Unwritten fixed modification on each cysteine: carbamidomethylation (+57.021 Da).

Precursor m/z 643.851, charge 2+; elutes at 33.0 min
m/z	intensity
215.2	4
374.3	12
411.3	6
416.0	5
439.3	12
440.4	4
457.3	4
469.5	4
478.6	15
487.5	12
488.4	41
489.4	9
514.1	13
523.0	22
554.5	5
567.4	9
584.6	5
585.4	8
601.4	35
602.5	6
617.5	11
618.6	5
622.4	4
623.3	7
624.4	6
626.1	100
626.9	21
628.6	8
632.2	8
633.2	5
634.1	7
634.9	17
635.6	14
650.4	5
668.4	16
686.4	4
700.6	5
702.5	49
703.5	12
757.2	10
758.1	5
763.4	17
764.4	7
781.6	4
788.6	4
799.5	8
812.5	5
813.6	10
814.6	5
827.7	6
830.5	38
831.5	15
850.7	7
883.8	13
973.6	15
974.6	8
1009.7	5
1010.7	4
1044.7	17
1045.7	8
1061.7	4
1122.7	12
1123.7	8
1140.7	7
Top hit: ELAE(me)QTLNNIK, 0.90
Modified residues: methylation on E4 | Chemical formula: C55H95N15O20 | Explained intensity: 56% | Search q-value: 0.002 | Taxon: Homo sapiens | Observed mass: 1285.687 Da | Residues whose order the peaks leave open: E1-L2, N9-K11
Fragment ions:
702.5: y6
488.4: y4
830.5: y7
601.4: y5
523.0: y9++
634.9: precursor-H2O++
1044.7: y9
668.4: b6-H2O
831.5: y7 isotope
973.6: y8
514.1: y9-H2O++
1122.7: b10-H2O
439.3: b4-H2O
487.5: y8++
374.3: y3
703.5: y6 isotope
567.4: b5-H2O
489.4: y4 isotope
585.4: b5
1123.7: b10-H2O isotope
974.6: y8 isotope
1045.7: y9 isotope
799.5: b7
602.5: y5 isotope
812.5: y7-H2O
416.0: y7++
457.3: b4
781.6: b7-H2O
686.4: b6
440.4: b4-H2O isotope
215.2: a2

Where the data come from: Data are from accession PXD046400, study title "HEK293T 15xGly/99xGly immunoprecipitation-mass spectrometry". The sample was sourced from Homo sapiens. Experimental condition: strain: HEK293T; material: cells; extract: anti-HA immunoprecipitate. The proteins had been digested by trypsin. Instrument: LTQ Orbitrap Elite, CID. The fragment scans are low resolution (about ±0.5 m/z).